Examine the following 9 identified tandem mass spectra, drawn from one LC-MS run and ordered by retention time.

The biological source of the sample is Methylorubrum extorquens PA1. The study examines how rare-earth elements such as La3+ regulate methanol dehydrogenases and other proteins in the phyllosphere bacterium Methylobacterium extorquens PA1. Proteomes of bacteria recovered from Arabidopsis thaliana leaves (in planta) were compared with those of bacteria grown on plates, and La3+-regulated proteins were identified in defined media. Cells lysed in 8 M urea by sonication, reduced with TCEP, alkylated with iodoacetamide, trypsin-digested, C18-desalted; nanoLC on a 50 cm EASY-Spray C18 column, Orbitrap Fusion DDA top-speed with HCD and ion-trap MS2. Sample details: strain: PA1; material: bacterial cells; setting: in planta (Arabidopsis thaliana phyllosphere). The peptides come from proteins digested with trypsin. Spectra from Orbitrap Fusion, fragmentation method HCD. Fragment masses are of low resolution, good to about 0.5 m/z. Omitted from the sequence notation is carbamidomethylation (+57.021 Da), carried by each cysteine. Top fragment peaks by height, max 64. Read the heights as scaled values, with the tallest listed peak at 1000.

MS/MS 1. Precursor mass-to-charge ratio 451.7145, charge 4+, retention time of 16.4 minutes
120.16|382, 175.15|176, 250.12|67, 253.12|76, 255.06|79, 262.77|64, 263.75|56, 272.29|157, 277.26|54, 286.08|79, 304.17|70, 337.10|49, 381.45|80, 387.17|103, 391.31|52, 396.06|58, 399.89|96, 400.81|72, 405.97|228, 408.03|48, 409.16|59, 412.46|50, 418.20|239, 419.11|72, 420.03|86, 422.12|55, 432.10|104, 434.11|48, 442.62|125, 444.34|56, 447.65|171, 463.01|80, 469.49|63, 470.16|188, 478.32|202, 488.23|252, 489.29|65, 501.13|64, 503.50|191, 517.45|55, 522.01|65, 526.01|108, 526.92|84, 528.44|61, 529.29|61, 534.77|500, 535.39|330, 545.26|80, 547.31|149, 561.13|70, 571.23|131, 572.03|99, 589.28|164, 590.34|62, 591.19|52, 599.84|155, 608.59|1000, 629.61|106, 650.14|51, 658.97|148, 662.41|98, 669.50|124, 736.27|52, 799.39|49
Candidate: DRDTTFIRHDENER [0.99]
Chemical formula: C73H114N26O28 | Error: -0.4 ppm | Explained intensity: 59% | Backbone bonds with an ion: 12 of 13
Fragment ions:
120.16|382 (imm F), 175.15|176 (y1), 250.12|67 (n/a), 253.12|76 (n/a), 255.06|79 (n/a), 262.77|64 (n/a), 263.75|56 (n/a), 272.29|157 (b2), 277.26|54 (n/a), 286.08|79 (n/a), 304.17|70 (y2), 337.10|49 (n/a), 381.45|80 (n/a), 387.17|103 (b3), 391.31|52 (n/a), 396.06|58 (n/a), 399.89|96 (n/a), 400.81|72 (n/a), 405.97|228 (y9 3+), 408.03|48 (n/a), 409.16|59 (n/a), 412.46|50 (n/a), 418.20|239 (y3), 419.11|72 (y3 iso1), 420.03|86 (b10 3+), 422.12|55 (n/a), 432.10|104 (n/a), 434.11|48 (n/a), 442.62|125 (n/a), 444.34|56 (n/a), 447.65|171 (n/a), 463.01|80 (b11 3+), 469.49|63 (n/a), 470.16|188 (n/a), 478.32|202 (y7 2+), 488.23|252 (b4), 489.29|65 (b4 iso1), 501.13|64 (n/a), 503.50|191 (b8 2+), 517.45|55 (n/a), 522.01|65 (n/a), 526.01|108 (n/a), 526.92|84 (n/a), 528.44|61 (n/a), 529.29|61 (n/a), 534.77|500 (y8 2+), 535.39|330 (n/a), 545.26|80 (n/a), 547.31|149 (y4), 561.13|70 (n/a), 571.23|131 (b5-H2O), 572.03|99 (n/a), 589.28|164 (b5), 590.34|62 (b5 iso1), 591.19|52 (n/a), 599.84|155 (n/a), 608.59|1000 (y9 2+), 629.61|106 (b10 2+), 650.14|51 (n/a), 658.97|148 (y10 2+), 662.41|98 (y5), 669.50|124 (n/a), 736.27|52 (b6), 799.39|49 (y6)

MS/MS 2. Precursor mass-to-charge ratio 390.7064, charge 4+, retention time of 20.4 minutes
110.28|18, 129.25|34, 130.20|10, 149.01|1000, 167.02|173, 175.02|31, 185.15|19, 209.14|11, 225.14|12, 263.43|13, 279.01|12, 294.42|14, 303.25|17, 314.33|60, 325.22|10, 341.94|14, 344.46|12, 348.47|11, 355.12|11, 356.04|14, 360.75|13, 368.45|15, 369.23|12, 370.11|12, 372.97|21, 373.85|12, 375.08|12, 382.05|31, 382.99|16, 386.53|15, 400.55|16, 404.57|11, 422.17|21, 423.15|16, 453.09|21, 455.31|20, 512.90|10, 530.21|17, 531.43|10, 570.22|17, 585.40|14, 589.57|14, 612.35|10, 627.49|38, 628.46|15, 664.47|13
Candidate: (-17.03)-QGQRLDDHPNLKR [0.90]
Chemical formula: C65H106N24O21 | Error: +0.0 ppm | Explained intensity: 62% | Backbone bonds with an ion: 4 of 12
Fragment ions:
110.28|18 (n/a), 129.25|34 (n/a), 130.20|10 (n/a), 149.01|1000 (b3 2+), 167.02|173 (n/a), 175.02|31 (y1), 185.15|19 (n/a), 209.14|11 (n/a), 225.14|12 (n/a), 263.43|13 (n/a), 279.01|12 (n/a), 294.42|14 (n/a), 303.25|17 (n/a), 314.33|60 (y5 2+), 325.22|10 (n/a), 341.94|14 (n/a), 344.46|12 (n/a), 348.47|11 (n/a), 355.12|11 (n/a), 356.04|14 (n/a), 360.75|13 (n/a), 368.45|15 (n/a), 369.23|12 (n/a), 370.11|12 (n/a), 372.97|21 (n/a), 373.85|12 (n/a), 375.08|12 (n/a), 382.05|31 (n/a), 382.99|16 (n/a), 386.53|15 (n/a), 400.55|16 (n/a), 404.57|11 (n/a), 422.17|21 (y10 3+), 423.15|16 (n/a), 453.09|21 (b4), 455.31|20 (n/a), 512.90|10 (n/a), 530.21|17 (n/a), 531.43|10 (n/a), 570.22|17 (n/a), 585.40|14 (n/a), 589.57|14 (n/a), 612.35|10 (n/a), 627.49|38 (y5), 628.46|15 (y5 iso1), 664.47|13 (n/a)

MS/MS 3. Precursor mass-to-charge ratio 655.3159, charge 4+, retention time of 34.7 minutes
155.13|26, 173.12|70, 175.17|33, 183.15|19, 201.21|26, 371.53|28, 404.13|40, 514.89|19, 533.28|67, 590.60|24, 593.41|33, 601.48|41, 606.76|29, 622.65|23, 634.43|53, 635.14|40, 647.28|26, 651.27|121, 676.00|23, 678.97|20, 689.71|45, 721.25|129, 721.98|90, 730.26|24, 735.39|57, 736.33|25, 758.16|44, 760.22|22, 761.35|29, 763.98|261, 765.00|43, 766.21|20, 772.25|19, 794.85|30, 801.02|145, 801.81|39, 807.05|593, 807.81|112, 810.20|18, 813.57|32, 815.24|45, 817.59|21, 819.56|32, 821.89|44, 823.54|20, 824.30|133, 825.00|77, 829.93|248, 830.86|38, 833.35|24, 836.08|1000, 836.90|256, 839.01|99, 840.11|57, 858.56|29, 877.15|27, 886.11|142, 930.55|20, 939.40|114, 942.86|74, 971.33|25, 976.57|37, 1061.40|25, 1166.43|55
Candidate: LSEQQRGGDEGTRLDQLTTENDR [0.99]
Chemical formula: C103H172N36O44 | Error: +0.6 ppm | Explained intensity: 65% | Backbone bonds with an ion: 14 of 22
Fragment ions:
155.13|26 (n/a), 173.12|70 (a2), 175.17|33 (y1), 183.15|19 (n/a), 201.21|26 (b2), 371.53|28 (n/a), 404.13|40 (y3), 514.89|19 (n/a), 533.28|67 (y4), 590.60|24 (n/a), 593.41|33 (n/a), 601.48|41 (n/a), 606.76|29 (n/a), 622.65|23 (n/a), 634.43|53 (y5), 635.14|40 (n/a), 647.28|26 (n/a), 651.27|121 (p-H2O 4+), 676.00|23 (n/a), 678.97|20 (n/a), 689.71|45 (n/a), 721.25|129 (y19 3+), 721.98|90 (n/a), 730.26|24 (n/a), 735.39|57 (y6), 736.33|25 (y6 iso1), 758.16|44 (n/a), 760.22|22 (y13 2+), 761.35|29 (n/a), 763.98|261 (y20 3+), 765.00|43 (n/a), 766.21|20 (n/a), 772.25|19 (n/a), 794.85|30 (n/a), 801.02|145 (y21-H2O 3+), 801.81|39 (n/a), 807.05|593 (y21 3+), 807.81|112 (n/a), 810.20|18 (n/a), 813.57|32 (n/a), 815.24|45 (n/a), 817.59|21 (n/a), 819.56|32 (n/a), 821.89|44 (b15 2+), 823.54|20 (n/a), 824.30|133 (y14 2+), 825.00|77 (n/a), 829.93|248 (y22-H2O 3+), 830.86|38 (n/a), 833.35|24 (n/a), 836.08|1000 (y22 3+), 836.90|256 (n/a), 839.01|99 (n/a), 840.11|57 (n/a), 858.56|29 (n/a), 877.15|27 (n/a), 886.11|142 (b16 2+), 930.55|20 (n/a), 939.40|114 (y17 2+), 942.86|74 (n/a), 971.33|25 (n/a), 976.57|37 (y8), 1061.40|25 (n/a), 1166.43|55 (n/a)

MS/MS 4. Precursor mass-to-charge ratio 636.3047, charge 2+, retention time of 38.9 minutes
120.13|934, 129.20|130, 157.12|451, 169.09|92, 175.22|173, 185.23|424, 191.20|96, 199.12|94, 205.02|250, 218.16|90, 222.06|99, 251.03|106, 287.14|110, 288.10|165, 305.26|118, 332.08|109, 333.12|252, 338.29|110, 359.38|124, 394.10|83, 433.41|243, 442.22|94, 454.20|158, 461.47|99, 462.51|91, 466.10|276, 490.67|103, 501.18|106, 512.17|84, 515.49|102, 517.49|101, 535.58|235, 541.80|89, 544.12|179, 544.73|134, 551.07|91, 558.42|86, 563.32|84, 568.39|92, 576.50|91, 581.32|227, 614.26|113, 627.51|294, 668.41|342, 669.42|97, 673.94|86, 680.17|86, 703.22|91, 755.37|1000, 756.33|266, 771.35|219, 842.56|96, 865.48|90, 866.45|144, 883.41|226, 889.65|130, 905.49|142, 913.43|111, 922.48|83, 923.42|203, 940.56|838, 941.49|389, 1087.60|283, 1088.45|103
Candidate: LAFGQSSDQYR [0.99]
Chemical formula: C55H82N16O19 | Error: +0.5 ppm | Explained intensity: 55% | Backbone bonds with an ion: 8 of 10
Fragment ions:
120.13|934 (imm F), 129.20|130 (n/a), 157.12|451 (a2 or y1-H2O), 169.09|92 (n/a), 175.22|173 (y1), 185.23|424 (b2), 191.20|96 (n/a), 199.12|94 (n/a), 205.02|250 (n/a), 218.16|90 (n/a), 222.06|99 (n/a), 251.03|106 (n/a), 287.14|110 (n/a), 288.10|165 (n/a), 305.26|118 (n/a), 332.08|109 (n/a), 333.12|252 (n/a), 338.29|110 (y2), 359.38|124 (n/a), 394.10|83 (n/a), 433.41|243 (n/a), 442.22|94 (n/a), 454.20|158 (n/a), 461.47|99 (n/a), 462.51|91 (n/a), 466.10|276 (n/a), 490.67|103 (n/a), 501.18|106 (n/a), 512.17|84 (n/a), 515.49|102 (n/a), 517.49|101 (b5), 535.58|235 (n/a), 541.80|89 (n/a), 544.12|179 (n/a), 544.73|134 (n/a), 551.07|91 (n/a), 558.42|86 (n/a), 563.32|84 (y4-H2O), 568.39|92 (n/a), 576.50|91 (n/a), 581.32|227 (y4), 614.26|113 (n/a), 627.51|294 (p-H2O 2+), 668.41|342 (y5), 669.42|97 (y5 iso1), 673.94|86 (n/a), 680.17|86 (n/a), 703.22|91 (n/a), 755.37|1000 (y6), 756.33|266 (y6 iso1), 771.35|219 (n/a), 842.56|96 (n/a), 865.48|90 (y7-H2O), 866.45|144 (y7-NH3), 883.41|226 (y7), 889.65|130 (n/a), 905.49|142 (n/a), 913.43|111 (n/a), 922.48|83 (y8-H2O), 923.42|203 (n/a), 940.56|838 (y8), 941.49|389 (y8 iso1), 1087.60|283 (y9), 1088.45|103 (y9 iso1)

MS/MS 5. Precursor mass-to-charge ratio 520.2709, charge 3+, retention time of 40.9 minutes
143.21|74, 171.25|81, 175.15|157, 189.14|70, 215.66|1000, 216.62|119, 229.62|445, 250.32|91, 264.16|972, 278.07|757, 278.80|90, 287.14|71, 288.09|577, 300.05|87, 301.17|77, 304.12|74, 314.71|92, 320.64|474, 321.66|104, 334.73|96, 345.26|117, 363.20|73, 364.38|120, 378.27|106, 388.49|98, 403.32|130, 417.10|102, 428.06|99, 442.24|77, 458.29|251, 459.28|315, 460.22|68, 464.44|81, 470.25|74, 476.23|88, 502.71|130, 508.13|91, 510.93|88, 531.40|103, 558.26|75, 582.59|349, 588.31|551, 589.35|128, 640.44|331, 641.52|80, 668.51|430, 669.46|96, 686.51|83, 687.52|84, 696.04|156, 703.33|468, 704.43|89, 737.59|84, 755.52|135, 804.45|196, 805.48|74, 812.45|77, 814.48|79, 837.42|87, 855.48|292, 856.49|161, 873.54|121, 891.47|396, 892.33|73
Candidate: FRGPPISTDGQDLR [0.99]
Chemical formula: C67H107N21O22 | Error: +0.6 ppm | Explained intensity: 47% | Backbone bonds with an ion: 11 of 13
Fragment ions:
143.21|74 (n/a), 171.25|81 (n/a), 175.15|157 (y1), 189.14|70 (n/a), 215.66|1000 (n/a), 216.62|119 (n/a), 229.62|445 (b4 2+), 250.32|91 (n/a), 264.16|972 (n/a), 278.07|757 (b5 2+), 278.80|90 (n/a), 287.14|71 (b2-NH3), 288.09|577 (y2), 300.05|87 (n/a), 301.17|77 (n/a), 304.12|74 (b2), 314.71|92 (n/a), 320.64|474 (n/a), 321.66|104 (n/a), 334.73|96 (b6 2+), 345.26|117 (n/a), 363.20|73 (n/a), 364.38|120 (n/a), 378.27|106 (b7 2+), 388.49|98 (n/a), 403.32|130 (y3), 417.10|102 (n/a), 428.06|99 (n/a), 442.24|77 (n/a), 458.29|251 (b4), 459.28|315 (n/a), 460.22|68 (n/a), 464.44|81 (n/a), 470.25|74 (n/a), 476.23|88 (n/a), 502.71|130 (y9 2+), 508.13|91 (n/a), 510.93|88 (n/a), 531.40|103 (y4), 558.26|75 (n/a), 582.59|349 (n/a), 588.31|551 (y5), 589.35|128 (y5 iso1), 640.44|331 (a6), 641.52|80 (n/a), 668.51|430 (b6), 669.46|96 (b6 iso1), 686.51|83 (n/a), 687.52|84 (n/a), 696.04|156 (n/a), 703.33|468 (y6), 704.43|89 (y6 iso1), 737.59|84 (n/a), 755.52|135 (b7), 804.45|196 (y7), 805.48|74 (y7 iso1), 812.45|77 (n/a), 814.48|79 (n/a), 837.42|87 (n/a), 855.48|292 (n/a), 856.49|161 (n/a), 873.54|121 (n/a), 891.47|396 (y8), 892.33|73 (y8 iso1)

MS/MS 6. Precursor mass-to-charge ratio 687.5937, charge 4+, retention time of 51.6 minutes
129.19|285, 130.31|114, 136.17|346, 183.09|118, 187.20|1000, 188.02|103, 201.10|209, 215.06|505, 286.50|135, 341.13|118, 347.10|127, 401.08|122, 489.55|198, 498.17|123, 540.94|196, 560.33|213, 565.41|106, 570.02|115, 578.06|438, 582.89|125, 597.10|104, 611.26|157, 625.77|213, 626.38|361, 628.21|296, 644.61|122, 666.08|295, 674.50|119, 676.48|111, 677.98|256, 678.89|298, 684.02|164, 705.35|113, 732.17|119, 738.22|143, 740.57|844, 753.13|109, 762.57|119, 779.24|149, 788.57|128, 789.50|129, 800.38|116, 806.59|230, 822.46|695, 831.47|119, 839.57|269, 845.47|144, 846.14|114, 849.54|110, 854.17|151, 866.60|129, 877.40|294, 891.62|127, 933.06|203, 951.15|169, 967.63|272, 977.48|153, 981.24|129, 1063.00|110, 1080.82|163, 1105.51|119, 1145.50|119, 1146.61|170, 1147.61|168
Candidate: TLVKDYEQQYNDGLITQGEKYNK [0.99]
Chemical formula: C121H187N31O42 | Error: +0.3 ppm | Explained intensity: 32% | Backbone bonds with an ion: 8 of 22
Fragment ions:
129.19|285 (y1-H2O), 130.31|114 (n/a), 136.17|346 (imm Y), 183.09|118 (n/a), 187.20|1000 (a2), 188.02|103 (n/a), 201.10|209 (n/a), 215.06|505 (b2), 286.50|135 (n/a), 341.13|118 (n/a), 347.10|127 (n/a), 401.08|122 (n/a), 489.55|198 (b8 2+), 498.17|123 (n/a), 540.94|196 (y9 2+), 560.33|213 (n/a), 565.41|106 (n/a), 570.02|115 (n/a), 578.06|438 (n/a), 582.89|125 (n/a), 597.10|104 (n/a), 611.26|157 (n/a), 625.77|213 (n/a), 626.38|361 (n/a), 628.21|296 (n/a), 644.61|122 (n/a), 666.08|295 (n/a), 674.50|119 (n/a), 676.48|111 (n/a), 677.98|256 (n/a), 678.89|298 (n/a), 684.02|164 (n/a), 705.35|113 (n/a), 732.17|119 (n/a), 738.22|143 (y6), 740.57|844 (y13 2+), 753.13|109 (n/a), 762.57|119 (n/a), 779.24|149 (n/a), 788.57|128 (n/a), 789.50|129 (n/a), 800.38|116 (n/a), 806.59|230 (n/a), 822.46|695 (n/a), 831.47|119 (b7-H2O), 839.57|269 (n/a), 845.47|144 (n/a), 846.14|114 (n/a), 849.54|110 (n/a), 854.17|151 (n/a), 866.60|129 (y7), 877.40|294 (n/a), 891.62|127 (n/a), 933.06|203 (n/a), 951.15|169 (n/a), 967.63|272 (y8), 977.48|153 (b8), 981.24|129 (n/a), 1063.00|110 (n/a), 1080.82|163 (n/a), 1105.51|119 (b9), 1145.50|119 (n/a), 1146.61|170 (n/a), 1147.61|168 (n/a)

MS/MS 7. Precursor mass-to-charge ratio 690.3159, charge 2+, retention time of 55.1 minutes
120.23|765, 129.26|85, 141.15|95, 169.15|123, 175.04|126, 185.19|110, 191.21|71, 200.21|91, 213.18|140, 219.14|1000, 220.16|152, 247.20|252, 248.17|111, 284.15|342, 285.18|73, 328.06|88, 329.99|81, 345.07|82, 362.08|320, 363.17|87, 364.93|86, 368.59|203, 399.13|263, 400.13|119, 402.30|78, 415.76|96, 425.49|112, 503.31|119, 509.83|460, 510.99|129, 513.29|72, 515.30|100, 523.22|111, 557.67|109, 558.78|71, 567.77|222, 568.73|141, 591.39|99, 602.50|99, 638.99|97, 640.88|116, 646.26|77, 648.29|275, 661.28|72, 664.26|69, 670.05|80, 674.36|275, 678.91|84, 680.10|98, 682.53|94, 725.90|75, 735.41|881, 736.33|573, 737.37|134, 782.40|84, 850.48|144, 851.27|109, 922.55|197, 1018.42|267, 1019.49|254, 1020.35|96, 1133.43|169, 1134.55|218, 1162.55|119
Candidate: FVDPADPDNFSR [0.99]
Chemical formula: C61H86N16O21 | Error: +1.4 ppm | Explained intensity: 34% | Backbone bonds with an ion: 6 of 11
Fragment ions:
120.23|765 (n/a), 129.26|85 (n/a), 141.15|95 (n/a), 169.15|123 (n/a), 175.04|126 (y1), 185.19|110 (n/a), 191.21|71 (n/a), 200.21|91 (n/a), 213.18|140 (n/a), 219.14|1000 (a2), 220.16|152 (n/a), 247.20|252 (b2), 248.17|111 (n/a), 284.15|342 (n/a), 285.18|73 (n/a), 328.06|88 (n/a), 329.99|81 (n/a), 345.07|82 (n/a), 362.08|320 (b3), 363.17|87 (b3 iso1), 364.93|86 (n/a), 368.59|203 (n/a), 399.13|263 (n/a), 400.13|119 (n/a), 402.30|78 (n/a), 415.76|96 (n/a), 425.49|112 (n/a), 503.31|119 (n/a), 509.83|460 (y9 2+), 510.99|129 (n/a), 513.29|72 (b5-NH3), 515.30|100 (n/a), 523.22|111 (y4), 557.67|109 (n/a), 558.78|71 (n/a), 567.77|222 (n/a), 568.73|141 (n/a), 591.39|99 (n/a), 602.50|99 (n/a), 638.99|97 (n/a), 640.88|116 (n/a), 646.26|77 (n/a), 648.29|275 (n/a), 661.28|72 (n/a), 664.26|69 (n/a), 670.05|80 (n/a), 674.36|275 (n/a), 678.91|84 (n/a), 680.10|98 (n/a), 682.53|94 (n/a), 725.90|75 (n/a), 735.41|881 (y6), 736.33|573 (n/a), 737.37|134 (n/a), 782.40|84 (n/a), 850.48|144 (y7), 851.27|109 (n/a), 922.55|197 (n/a), 1018.42|267 (y9), 1019.49|254 (n/a), 1020.35|96 (n/a), 1133.43|169 (y10), 1134.55|218 (n/a), 1162.55|119 (n/a)

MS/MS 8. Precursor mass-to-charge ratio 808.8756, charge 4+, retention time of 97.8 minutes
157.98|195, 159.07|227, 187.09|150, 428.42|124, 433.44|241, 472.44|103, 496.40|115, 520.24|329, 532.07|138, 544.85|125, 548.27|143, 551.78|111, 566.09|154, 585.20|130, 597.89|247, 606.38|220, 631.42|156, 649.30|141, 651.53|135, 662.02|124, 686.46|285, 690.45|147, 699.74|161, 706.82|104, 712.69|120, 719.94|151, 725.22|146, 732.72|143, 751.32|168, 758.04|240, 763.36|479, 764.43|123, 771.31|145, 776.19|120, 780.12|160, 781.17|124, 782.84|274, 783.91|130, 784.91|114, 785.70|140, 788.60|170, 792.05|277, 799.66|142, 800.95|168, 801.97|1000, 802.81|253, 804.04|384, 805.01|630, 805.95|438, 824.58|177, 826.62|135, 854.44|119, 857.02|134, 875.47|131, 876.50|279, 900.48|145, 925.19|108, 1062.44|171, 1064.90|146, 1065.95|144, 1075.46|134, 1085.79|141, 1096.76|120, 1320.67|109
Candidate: ELHSVTDEANDVSTTSLLEEWIDQSEER [0.90]
Chemical formula: C135H210N36O56 | Error: +1.3 ppm | Explained intensity: 21% | Backbone bonds with an ion: 8 of 27
Fragment ions:
157.98|195 (n/a), 159.07|227 (imm W), 187.09|150 (n/a), 428.42|124 (n/a), 433.44|241 (y3), 472.44|103 (n/a), 496.40|115 (n/a), 520.24|329 (y4), 532.07|138 (y8 2+), 544.85|125 (n/a), 548.27|143 (b5-H2O), 551.78|111 (n/a), 566.09|154 (n/a), 585.20|130 (n/a), 597.89|247 (n/a), 606.38|220 (b11 2+), 631.42|156 (n/a), 649.30|141 (b6-H2O), 651.53|135 (n/a), 662.02|124 (n/a), 686.46|285 (n/a), 690.45|147 (n/a), 699.74|161 (n/a), 706.82|104 (n/a), 712.69|120 (n/a), 719.94|151 (n/a), 725.22|146 (n/a), 732.72|143 (n/a), 751.32|168 (n/a), 758.04|240 (n/a), 763.36|479 (y6), 764.43|123 (n/a), 771.31|145 (n/a), 776.19|120 (n/a), 780.12|160 (n/a), 781.17|124 (n/a), 782.84|274 (n/a), 783.91|130 (n/a), 784.91|114 (n/a), 785.70|140 (n/a), 788.60|170 (n/a), 792.05|277 (n/a), 799.66|142 (n/a), 800.95|168 (n/a), 801.97|1000 (n/a), 802.81|253 (n/a), 804.04|384 (n/a), 805.01|630 (n/a), 805.95|438 (n/a), 824.58|177 (n/a), 826.62|135 (n/a), 854.44|119 (n/a), 857.02|134 (n/a), 875.47|131 (n/a), 876.50|279 (y7), 900.48|145 (b17 2+), 925.19|108 (n/a), 1062.44|171 (y8), 1064.90|146 (n/a), 1065.95|144 (n/a), 1075.46|134 (n/a), 1085.79|141 (n/a), 1096.76|120 (n/a), 1320.67|109 (y10)

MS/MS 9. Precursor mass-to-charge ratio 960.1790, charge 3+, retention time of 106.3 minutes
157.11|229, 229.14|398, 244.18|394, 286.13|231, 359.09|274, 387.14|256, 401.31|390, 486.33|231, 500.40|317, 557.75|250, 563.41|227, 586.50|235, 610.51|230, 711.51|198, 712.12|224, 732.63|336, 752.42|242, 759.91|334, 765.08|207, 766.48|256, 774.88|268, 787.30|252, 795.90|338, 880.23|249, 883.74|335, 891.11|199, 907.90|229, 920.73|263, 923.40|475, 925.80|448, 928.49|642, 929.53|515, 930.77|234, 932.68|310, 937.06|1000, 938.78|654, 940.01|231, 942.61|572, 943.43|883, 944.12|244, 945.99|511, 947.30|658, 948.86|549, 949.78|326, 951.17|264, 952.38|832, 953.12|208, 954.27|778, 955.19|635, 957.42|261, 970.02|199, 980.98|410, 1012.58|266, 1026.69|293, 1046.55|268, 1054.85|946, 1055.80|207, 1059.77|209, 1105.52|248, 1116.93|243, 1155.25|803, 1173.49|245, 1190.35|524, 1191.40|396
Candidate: LDGDVATVGITAHAAEQLGDLVFVELPK [0.90]
Chemical formula: C129H208N32O42 | Error: +1.0 ppm | Explained intensity: 23% | Backbone bonds with an ion: 11 of 27
Fragment ions:
157.11|229 (n/a), 229.14|398 (b2), 244.18|394 (y2), 286.13|231 (b3), 359.09|274 (n/a), 387.14|256 (n/a), 401.31|390 (b4), 486.33|231 (y4), 500.40|317 (b5), 557.75|250 (n/a), 563.41|227 (n/a), 586.50|235 (n/a), 610.51|230 (n/a), 711.51|198 (n/a), 712.12|224 (n/a), 732.63|336 (y6), 752.42|242 (b16-H2O 2+), 759.91|334 (n/a), 765.08|207 (n/a), 766.48|256 (n/a), 774.88|268 (n/a), 787.30|252 (n/a), 795.90|338 (n/a), 880.23|249 (n/a), 883.74|335 (y16 2+), 891.11|199 (n/a), 907.90|229 (n/a), 920.73|263 (n/a), 923.40|475 (n/a), 925.80|448 (n/a), 928.49|642 (n/a), 929.53|515 (n/a), 930.77|234 (n/a), 932.68|310 (n/a), 937.06|1000 (n/a), 938.78|654 (n/a), 940.01|231 (n/a), 942.61|572 (n/a), 943.43|883 (n/a), 944.12|244 (n/a), 945.99|511 (n/a), 947.30|658 (n/a), 948.86|549 (n/a), 949.78|326 (n/a), 951.17|264 (n/a), 952.38|832 (n/a), 953.12|208 (n/a), 954.27|778 (p-H2O 3+), 955.19|635 (n/a), 957.42|261 (n/a), 970.02|199 (n/a), 980.98|410 (n/a), 1012.58|266 (n/a), 1026.69|293 (n/a), 1046.55|268 (n/a), 1054.85|946 (y20 2+), 1055.80|207 (n/a), 1059.77|209 (y9), 1105.52|248 (n/a), 1116.93|243 (y10), 1155.25|803 (n/a), 1173.49|245 (n/a), 1190.35|524 (y23 2+), 1191.40|396 (n/a)